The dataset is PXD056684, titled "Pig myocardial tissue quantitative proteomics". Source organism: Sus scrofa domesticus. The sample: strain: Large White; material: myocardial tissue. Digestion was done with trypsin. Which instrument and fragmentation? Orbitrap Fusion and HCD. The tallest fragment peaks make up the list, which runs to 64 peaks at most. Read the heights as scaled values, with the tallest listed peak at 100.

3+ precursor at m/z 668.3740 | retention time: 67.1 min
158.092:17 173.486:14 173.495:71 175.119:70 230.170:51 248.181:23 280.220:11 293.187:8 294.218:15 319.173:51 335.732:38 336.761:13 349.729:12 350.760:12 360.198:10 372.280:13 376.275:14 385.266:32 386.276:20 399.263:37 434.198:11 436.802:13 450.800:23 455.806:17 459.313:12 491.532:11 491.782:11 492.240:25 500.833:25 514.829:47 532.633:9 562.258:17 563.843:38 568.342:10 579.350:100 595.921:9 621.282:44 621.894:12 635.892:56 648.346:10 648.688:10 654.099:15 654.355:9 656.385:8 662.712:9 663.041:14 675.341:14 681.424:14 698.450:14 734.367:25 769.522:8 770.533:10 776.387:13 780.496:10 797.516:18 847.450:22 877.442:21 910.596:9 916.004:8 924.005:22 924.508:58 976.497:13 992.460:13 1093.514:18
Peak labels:
175.119  y1 +R
319.173  y3 +SG
434.198  y4 +D
562.258  y5 +Q
675.341  y6 +L
776.387  y7 +T
877.442  y8 +T
992.460  y9 +D
1093.514  y10 +T
293.187  b3++ +(+229.16)-RAQ
698.450  b4 +L
349.729  b4++
797.516  b5 +V
399.263  b5++
910.596  b6 +I
455.806  b6++
563.843  b8++ +TD
158.092  y1-NH3
568.342  b3-NH3
681.424  b4-NH3
780.496  b5-NH3
769.522  a5
230.170  tag ion
Interpretation: (+229.16)-RAQLVITDTTLQDSGR (0.99)
PTMs: a TMT 6/10/11-plex tag on the N-terminus; Mass error: -0.4 ppm; Cleavages seen: 12 of 15
Probable second peptide in the scan: (+229.16)-K(+229.16)LAEQELIETSER (3+), giving y4 492.240, y5 621.282, y6 734.367, y7 847.450, y8 976.497